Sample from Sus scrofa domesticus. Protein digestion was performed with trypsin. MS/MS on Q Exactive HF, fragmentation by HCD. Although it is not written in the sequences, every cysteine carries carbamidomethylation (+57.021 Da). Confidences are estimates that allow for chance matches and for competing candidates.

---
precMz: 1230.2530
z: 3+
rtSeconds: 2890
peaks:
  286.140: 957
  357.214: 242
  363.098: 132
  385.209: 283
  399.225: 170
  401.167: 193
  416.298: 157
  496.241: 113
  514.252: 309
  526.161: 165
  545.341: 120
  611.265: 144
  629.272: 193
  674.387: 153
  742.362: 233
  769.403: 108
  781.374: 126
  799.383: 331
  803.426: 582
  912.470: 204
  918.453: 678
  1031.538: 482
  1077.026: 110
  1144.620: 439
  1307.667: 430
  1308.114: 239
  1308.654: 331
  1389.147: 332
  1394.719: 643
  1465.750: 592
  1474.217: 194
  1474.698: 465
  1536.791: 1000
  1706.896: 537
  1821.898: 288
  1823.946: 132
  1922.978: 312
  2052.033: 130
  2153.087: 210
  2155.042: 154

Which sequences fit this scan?
DLGVEDLGIYSCDVTETDGIAASYLIDEEELKR
Match probability: 0.99

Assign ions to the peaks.
286.14 is b3 | 357.21 is a4 | 363.10 is internal-SCD | 385.21 is b4 | 399.23 is internal-LGVE | 401.17 is internal-GVED | 416.30 is y3 | 496.24 is b5-H2O | 514.25 is b5 | 526.16 is internal-YSCD | 545.34 is y4 | 611.27 is b6-H2O | 629.27 is b6 | 674.39 is y5 | 742.36 is b7 | 781.37 is b8-H2O | 799.38 is b8 | 803.43 is y6 | 912.47 is b9 | 918.45 is y7 | 1031.54 is y8 | 1077.03 is y19(2+) | 1144.62 is y9 | 1389.15 is y24(2+) | 1394.72 is y11 | 1465.75 is y12 | 1536.79 is y13 | 1706.90 is y15 | 1922.98 is y17

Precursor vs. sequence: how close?
The computed m/z is 1230.2523; the error is therefore +0.6 ppm.